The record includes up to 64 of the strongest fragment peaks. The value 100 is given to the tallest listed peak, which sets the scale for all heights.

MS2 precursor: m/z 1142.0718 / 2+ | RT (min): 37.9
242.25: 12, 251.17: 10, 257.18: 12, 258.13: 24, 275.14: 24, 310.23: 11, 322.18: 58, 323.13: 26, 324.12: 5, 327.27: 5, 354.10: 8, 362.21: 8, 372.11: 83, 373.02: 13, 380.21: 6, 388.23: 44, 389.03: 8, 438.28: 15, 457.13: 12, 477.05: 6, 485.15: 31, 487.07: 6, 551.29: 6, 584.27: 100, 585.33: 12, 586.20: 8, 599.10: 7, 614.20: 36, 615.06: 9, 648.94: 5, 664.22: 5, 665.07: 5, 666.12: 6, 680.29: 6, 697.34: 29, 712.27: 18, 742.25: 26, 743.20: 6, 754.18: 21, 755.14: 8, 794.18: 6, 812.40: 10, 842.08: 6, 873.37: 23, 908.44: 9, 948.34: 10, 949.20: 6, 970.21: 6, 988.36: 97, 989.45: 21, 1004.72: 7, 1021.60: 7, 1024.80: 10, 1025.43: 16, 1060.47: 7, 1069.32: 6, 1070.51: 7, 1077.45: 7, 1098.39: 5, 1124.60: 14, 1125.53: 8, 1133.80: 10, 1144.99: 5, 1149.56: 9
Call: YAHLEQMDPKEEDIPVLQK (confidence 99%)
Modifications: none
Elemental formula: C101H159N25O33S
Calculated monoisotopic mass: 2282.1253 Da
Precursor error: +1.6 ppm
Explained intensity: 63%
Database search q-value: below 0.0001
Protein: Uncharacterized protein YpgR (ypgR, P54169)
Precursor neutral mass: 2282.129 Da
Stretches of unproven order: Y1-A2, P9-K10, P15-V16, Q18-K19
Annotated peaks: [(257.18, "y2-H2O"), (258.13, "y2-NH3"), (275.14, "y2"), (354.10, "b3-H2O"), (372.11, "b3"), (373.02, "b3 13C"), (388.23, "y3"), (457.13, "a4"), (485.15, "b4"), (584.27, "y5"), (585.33, "y5 13C"), (614.20, "b5"), (615.06, "b5 13C"), (680.29, "y6-NH3"), (697.34, "y6"), (742.25, "b6"), (743.20, "b6 13C"), (812.40, "y7"), (873.37, "b7"), (948.34, "b16++"), (970.21, "b8-H2O"), (988.36, "b8"), (989.45, "b8 13C"), (1025.43, "y17++"), (1070.51, "y9")]

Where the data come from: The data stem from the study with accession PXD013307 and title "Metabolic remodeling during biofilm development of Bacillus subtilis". This sample is of Bacillus subtilis subsp. subtilis NCIB 3610 = ATCC 6051 = DSM 10 origin. Experimental condition: strain: NCIB 3610; material: pellicle biofilm cells; time: 32 h. Protease for the digest: trypsin. The fragments were produced by HCD. Fragment masses are of low resolution, good to about 0.5 m/z.